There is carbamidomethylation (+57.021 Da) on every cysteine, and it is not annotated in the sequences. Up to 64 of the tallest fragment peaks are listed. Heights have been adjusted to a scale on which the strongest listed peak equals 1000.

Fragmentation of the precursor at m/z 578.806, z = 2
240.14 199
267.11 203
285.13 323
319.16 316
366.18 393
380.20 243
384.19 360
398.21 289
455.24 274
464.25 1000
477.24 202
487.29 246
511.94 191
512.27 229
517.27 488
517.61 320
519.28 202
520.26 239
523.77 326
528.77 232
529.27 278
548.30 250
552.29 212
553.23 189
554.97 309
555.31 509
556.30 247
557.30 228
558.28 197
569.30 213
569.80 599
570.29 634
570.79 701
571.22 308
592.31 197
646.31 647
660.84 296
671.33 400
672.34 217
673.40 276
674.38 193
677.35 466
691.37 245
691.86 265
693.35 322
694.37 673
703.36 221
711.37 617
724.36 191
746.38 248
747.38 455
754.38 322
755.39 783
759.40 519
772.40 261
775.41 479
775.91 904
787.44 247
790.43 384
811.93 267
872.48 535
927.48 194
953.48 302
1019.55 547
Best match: HFLLSASPER - 90%
Modified residues: none; Cleavages seen: 4 of 9; Precursor neutral mass: 1155.597 Da; Order not shown by the fragments: S5-R10
Ion assignments:
m/z 646.31: y6
m/z 759.40: y7 +L
m/z 380.20: y7^2+
m/z 872.48: y8 +L
m/z 1019.55: y9 +F
m/z 285.13: b2 +HF
m/z 398.21: b3 +L
m/z 384.19: y3-17
m/z 569.80: p-18^2+
m/z 570.29: p-17^2+

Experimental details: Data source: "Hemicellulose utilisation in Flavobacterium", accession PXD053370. Sample organism: Flavobacterium sp. F52. Experimental condition: strain: DSM2064 (UW101); material: whole cells; medium: minimal A medium with glucose. Digestion: trypsin. Data were collected on Orbitrap Fusion.